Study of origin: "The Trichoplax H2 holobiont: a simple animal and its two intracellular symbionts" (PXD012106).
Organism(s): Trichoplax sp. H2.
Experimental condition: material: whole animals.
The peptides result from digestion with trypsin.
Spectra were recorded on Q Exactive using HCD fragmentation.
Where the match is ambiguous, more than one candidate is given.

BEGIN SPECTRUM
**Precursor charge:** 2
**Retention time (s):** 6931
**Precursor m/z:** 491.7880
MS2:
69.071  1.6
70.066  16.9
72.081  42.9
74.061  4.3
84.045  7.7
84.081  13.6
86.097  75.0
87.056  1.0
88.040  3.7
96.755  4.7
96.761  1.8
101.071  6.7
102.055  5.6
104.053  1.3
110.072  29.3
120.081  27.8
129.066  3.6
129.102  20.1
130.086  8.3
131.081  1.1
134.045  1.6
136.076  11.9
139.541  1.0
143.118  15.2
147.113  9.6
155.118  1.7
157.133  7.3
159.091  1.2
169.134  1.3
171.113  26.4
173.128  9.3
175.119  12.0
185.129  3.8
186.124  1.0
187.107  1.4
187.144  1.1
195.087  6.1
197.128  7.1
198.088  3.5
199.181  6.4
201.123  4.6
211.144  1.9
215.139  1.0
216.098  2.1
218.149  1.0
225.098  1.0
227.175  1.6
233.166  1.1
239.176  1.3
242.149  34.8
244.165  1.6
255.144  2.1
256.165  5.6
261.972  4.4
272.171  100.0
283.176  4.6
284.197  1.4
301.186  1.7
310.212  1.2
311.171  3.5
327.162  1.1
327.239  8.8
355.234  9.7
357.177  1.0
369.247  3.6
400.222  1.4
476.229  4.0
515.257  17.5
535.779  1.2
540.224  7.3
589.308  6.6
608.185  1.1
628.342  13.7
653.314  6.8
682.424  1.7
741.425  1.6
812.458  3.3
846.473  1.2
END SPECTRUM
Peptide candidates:
1. VAALIGADPR - confident, 99%
Chemical formula: C43H75N13O13 | Explained intensity: 63% | Cleavages seen: 6 of 9 | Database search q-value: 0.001 | Precursor neutral mass: 981.561 Da
Annotation: 70.066 -> immonium P | 72.081 -> immonium V | 86.097 -> immonium L/I | 88.040 -> immonium D | 101.071 -> internal GA-CO | 129.066 -> internal GA | 143.118 -> a2 | 157.133 -> internal AL-CO | 171.113 -> b2 | 175.119 -> y1 | 185.129 -> internal AL | 199.181 -> internal LI-CO | 227.175 -> internal LI | 242.149 -> b3 | 255.144 -> y2-NH3 | 256.165 -> internal AAL | 272.171 -> y2 | 284.197 -> internal LIG | 327.239 -> a4 | 355.234 -> b4 | 357.177 -> internal IGAD | 369.247 -> internal AALI | 515.257 -> y5 | 628.342 -> y6 | 741.425 -> y7 | 812.458 -> y8